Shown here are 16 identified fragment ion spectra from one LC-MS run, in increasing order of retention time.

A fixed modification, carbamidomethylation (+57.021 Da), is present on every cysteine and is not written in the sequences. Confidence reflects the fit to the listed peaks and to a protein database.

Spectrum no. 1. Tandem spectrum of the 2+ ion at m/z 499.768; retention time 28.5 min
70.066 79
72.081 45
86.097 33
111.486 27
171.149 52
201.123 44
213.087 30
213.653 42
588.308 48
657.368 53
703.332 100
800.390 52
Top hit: VVPDVGEQR
Probability correct: 90%
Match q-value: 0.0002
Residues the ladder does not order: V5-R9
Peak identities: 588.308 (y5); 703.332 (y6 +D); 800.390 (y7 +P); 171.149 (a2); 213.087 (PD internal); 70.066 (immonium P); 72.081 (immonium V)

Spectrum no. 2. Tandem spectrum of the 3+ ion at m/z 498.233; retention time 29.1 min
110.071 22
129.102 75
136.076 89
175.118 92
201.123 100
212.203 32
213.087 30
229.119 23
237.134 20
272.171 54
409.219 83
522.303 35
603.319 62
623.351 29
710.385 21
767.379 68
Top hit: QHSM(+15.99)PDASTIYAR
Probability correct: 90%
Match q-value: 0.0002
Residues the ladder does not order: Q1-A7, Y11-A12
Peak identities: 175.118 (y1 +R); 409.219 (y3 +YA); 522.303 (y4 +I); 623.351 (y5 +T); 710.385 (y6 +S); 213.087 (PD internal); 110.071 (immonium H); 136.076 (immonium Y)

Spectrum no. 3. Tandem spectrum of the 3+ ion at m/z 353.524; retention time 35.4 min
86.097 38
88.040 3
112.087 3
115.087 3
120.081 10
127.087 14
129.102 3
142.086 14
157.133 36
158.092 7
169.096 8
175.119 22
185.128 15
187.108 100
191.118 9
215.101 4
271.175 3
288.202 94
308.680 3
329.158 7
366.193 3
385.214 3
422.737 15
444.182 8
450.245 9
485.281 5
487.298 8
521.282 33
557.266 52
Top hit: DVLDRGDIR
Probability correct: 99%
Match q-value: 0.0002
Residues the ladder does not order: D1-V2, R5-D7
Peak identities: 175.119 (y1 +R); 288.202 (y2 +I); 308.680 (y5++ +RGD); 366.193 (y6++ +D); 422.737 (y7++ +L); 215.101 (b2 +DV); 158.092 (y1-NH3); 271.175 (y2-NH3); 385.214 (y3-H2O); 88.040 (a1); 187.108 (a2); 329.158 (DRG internal); 444.182 (DRGD internal); 86.097 (immonium L/I); 112.087 (immonium R-NH3)

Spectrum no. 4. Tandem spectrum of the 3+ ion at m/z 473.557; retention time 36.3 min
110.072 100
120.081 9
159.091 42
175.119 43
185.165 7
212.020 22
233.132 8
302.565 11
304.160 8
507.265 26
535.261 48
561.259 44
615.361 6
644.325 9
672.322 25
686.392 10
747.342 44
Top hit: RGSSFHWGAEER
Probability correct: 90%
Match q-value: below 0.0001
Residues the ladder does not order: R1-F5, G8-E10
Peak identities: 175.119 (y1 +R); 304.160 (y2 +E); 561.259 (y5 +GAE); 747.342 (y6 +W); 535.261 (b5); 672.322 (b6 +H); 507.265 (a5); 644.325 (a6); 110.072 (immonium H); 120.081 (immonium F); 159.091 (immonium W)

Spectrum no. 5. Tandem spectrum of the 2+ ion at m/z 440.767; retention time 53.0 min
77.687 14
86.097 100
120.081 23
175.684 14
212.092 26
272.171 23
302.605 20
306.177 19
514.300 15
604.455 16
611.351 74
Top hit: VGIPIEPR
Probability correct: 90%
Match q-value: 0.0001
Residues the ladder does not order: V1-I3, I5-E6, P7-R8
Peak identities: 272.171 (y2 +PR); 514.300 (y4 +IE); 611.351 (y5 +P); 306.177 (y5++); 86.097 (immonium L/I)

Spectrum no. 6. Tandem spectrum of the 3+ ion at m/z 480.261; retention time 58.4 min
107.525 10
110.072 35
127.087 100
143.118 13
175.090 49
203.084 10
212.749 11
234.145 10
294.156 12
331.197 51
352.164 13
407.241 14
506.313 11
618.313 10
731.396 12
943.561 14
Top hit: AMVGHLVLDATPSK
Probability correct: 90%
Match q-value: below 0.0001
Residues the ladder does not order: A1-M2, V3-H5, L6-V7, D9-T11, S13-K14
Peak identities: 234.145 (y2 +SK); 331.197 (y3 +P); 618.313 (y6 +DAT); 731.396 (y7 +L); 943.561 (y9 +LV); 203.084 (b2 +AM); 175.090 (a2); 294.156 (VGH internal); 407.241 (VGHL internal); 110.072 (immonium H)

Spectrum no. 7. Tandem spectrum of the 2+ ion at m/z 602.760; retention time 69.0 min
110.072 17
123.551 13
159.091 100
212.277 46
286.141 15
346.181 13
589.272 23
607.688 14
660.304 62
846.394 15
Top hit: DGWWAGADGNR
Probability correct: 90%
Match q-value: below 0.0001
Residues the ladder does not order: D1-W3, G6-D8, G9-R11
Peak identities: 346.181 (y3 +GNR); 589.272 (y6 +GAD); 660.304 (y7 +A); 846.394 (y8 +W); 159.091 (immonium W)

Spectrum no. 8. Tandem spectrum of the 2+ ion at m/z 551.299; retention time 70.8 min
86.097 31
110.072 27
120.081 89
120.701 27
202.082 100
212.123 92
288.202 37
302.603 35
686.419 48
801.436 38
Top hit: SNVDALVDLR
Probability correct: 90%
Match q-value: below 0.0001
Residues the ladder does not order: S1-N2, A5-D8, L9-R10
Peak identities: 288.202 (y2 +LR); 686.419 (y6); 801.436 (y7 +D); 202.082 (b2 +SN); 86.097 (immonium L/I)

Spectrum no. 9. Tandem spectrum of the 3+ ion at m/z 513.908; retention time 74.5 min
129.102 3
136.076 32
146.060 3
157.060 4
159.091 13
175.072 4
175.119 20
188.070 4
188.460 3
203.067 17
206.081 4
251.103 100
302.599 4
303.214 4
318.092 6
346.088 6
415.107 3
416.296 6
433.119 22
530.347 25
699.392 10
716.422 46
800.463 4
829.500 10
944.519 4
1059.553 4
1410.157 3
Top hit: DYSDDDIWNLKR
Probability correct: 98%
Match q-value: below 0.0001
Residues the ladder does not order: D1-D4
Peak identities: 175.119 (y1 +R); 303.214 (y2 +K); 416.296 (y3 +L); 530.347 (y4 +N); 716.422 (y5 +W); 829.500 (y6 +I); 944.519 (y7 +D); 1059.553 (y8 +D); 699.392 (y5-NH3); 251.103 (a2); 175.072 (SD-CO internal); 203.067 (SD internal); 318.092 (SDD internal); 346.088 (DDD internal); 433.119 (SDDD internal); 136.076 (immonium Y); 159.091 (immonium W)

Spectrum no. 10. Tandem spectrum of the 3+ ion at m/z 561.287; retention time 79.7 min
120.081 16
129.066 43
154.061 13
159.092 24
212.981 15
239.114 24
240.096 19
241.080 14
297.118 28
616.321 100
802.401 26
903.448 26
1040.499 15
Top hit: EQGLITHTWPSAWR
Probability correct: 90%
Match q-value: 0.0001
Residues the ladder does not order: E1-T6, P10-R14
Peak identities: 616.321 (y5); 802.401 (y6 +W); 903.448 (y7 +T); 1040.499 (y8 +H); 240.096 (b2-H2O); 241.080 (b2-NH3); 297.118 (b3-H2O); 239.114 (TH internal); 159.092 (immonium W)

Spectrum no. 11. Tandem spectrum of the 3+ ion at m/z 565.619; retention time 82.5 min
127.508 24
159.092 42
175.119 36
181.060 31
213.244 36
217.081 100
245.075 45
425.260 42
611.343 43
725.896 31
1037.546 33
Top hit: DEAWRPDTLWLHR
Probability correct: 90%
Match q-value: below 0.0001
Residues the ladder does not order: D1-E2, A3-R5, P6-L9, L11-H12
Peak identities: 175.119 (y1 +R); 425.260 (y3 +LH); 611.343 (y4 +W); 1037.546 (y8); 725.896 (y11++ +AWR); 245.075 (b2 +DE); 217.081 (a2); 159.092 (immonium W)

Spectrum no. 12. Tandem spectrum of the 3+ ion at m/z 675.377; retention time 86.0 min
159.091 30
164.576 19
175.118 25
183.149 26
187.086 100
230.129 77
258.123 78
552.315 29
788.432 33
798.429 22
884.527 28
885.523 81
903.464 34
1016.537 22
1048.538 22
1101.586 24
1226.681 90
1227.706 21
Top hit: KAEQLEVPILDHVYITR
Probability correct: 90%
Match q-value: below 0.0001
Residues the ladder does not order: K1-V7, P8-I9, H12-V13, Y14-T16
Peak identities: 175.118 (y1 +R); 552.315 (y4 +YIT); 788.432 (y6 +HV); 903.464 (y7 +D); 1016.537 (y8 +L); 1226.681 (y10 +PI); 798.429 (b7)

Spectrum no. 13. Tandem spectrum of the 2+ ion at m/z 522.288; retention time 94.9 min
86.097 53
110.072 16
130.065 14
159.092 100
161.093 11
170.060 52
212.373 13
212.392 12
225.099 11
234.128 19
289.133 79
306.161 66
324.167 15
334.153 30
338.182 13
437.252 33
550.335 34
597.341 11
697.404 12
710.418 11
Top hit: WFLVSHIAA
Probability correct: 90%
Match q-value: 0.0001
Residues the ladder does not order: W1-F2, V4-I7
Peak identities: 161.093 (y2 +AA); 597.341 (y6); 710.418 (y7 +L); 334.153 (b2 +WF); 306.161 (a2); 225.099 (SH internal); 324.167 (VSH internal); 338.182 (SHI internal); 437.252 (LVSH internal); 86.097 (immonium L/I); 110.072 (immonium H); 159.092 (immonium W)

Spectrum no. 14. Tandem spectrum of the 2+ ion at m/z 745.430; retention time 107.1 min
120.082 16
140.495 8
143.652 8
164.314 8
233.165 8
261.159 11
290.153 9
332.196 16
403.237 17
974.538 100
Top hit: LFAALPAIVAYGQR
Probability correct: 90%
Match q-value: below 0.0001
Residues the ladder does not order: L1-F2, P6-R14
Peak identities: 974.538 (y9); 261.159 (b2 +LF); 332.196 (b3 +A); 403.237 (b4 +A); 233.165 (a2); 120.082 (immonium F)

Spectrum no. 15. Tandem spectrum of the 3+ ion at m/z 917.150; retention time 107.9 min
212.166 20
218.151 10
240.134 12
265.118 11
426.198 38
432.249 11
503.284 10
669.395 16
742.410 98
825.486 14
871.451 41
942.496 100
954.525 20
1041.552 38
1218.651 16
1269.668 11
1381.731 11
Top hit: KQLDALGVEYTYVDLVAEPAAADVAK
Probability correct: 90%
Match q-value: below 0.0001
Residues the ladder does not order: K1-L6, G7-V8, Y10-T11, Y12-V13, D14-L15, P19-A21, D23-V24, A25-K26
Peak identities: 218.151 (y2 +AK); 432.249 (y4 +DV); 503.284 (y5 +A); 742.410 (y8 +PAA); 871.451 (y9 +E); 942.496 (y10 +A); 1041.552 (y11 +V); 1269.668 (y13 +DL); 669.395 (b6); 825.486 (b8 +GV); 954.525 (b9 +E); 1218.651 (b11 +YT); 240.134 (b2-NH3); 265.118 (YT internal); 426.198 (PAAAD internal)

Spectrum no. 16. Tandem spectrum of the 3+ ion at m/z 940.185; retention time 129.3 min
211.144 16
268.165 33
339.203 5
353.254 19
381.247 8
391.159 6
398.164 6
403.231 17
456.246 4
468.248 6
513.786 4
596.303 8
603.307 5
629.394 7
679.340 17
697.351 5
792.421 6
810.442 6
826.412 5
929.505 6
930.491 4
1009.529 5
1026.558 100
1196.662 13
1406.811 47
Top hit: GIVDAFPIQEQTIPLGLPGQDIIGQAK
Probability correct: 90%
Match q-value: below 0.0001
Residues the ladder does not order: G1-A5, P7-I13, P14-L15, G16-L17, G19-D21, G24-K27
Peak identities: 403.231 (y4); 629.394 (y6 +II); 929.505 (y9 +GQD); 1026.558 (y10 +P); 513.786 (y10++); 1196.662 (y12 +GL); 1406.811 (y14 +PL); 456.246 (b5); 603.307 (b6 +F); 1009.529 (y10-NH3); 211.144 (PI internal); 268.165 (PLG internal); 339.203 (PIQ internal); 381.247 (IPLG internal); 398.164 (PGQD internal); 468.248 (PIQE internal); 596.303 (PIQEQ internal); 697.351 (PIQEQT internal)

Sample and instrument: Sample: Microbacterium sp. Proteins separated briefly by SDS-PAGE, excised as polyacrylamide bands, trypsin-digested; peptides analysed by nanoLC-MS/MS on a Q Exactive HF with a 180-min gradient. The sample: strain: Viu2A. Protein digestion was performed with trypsin. The peptides were measured on Q Exactive HF.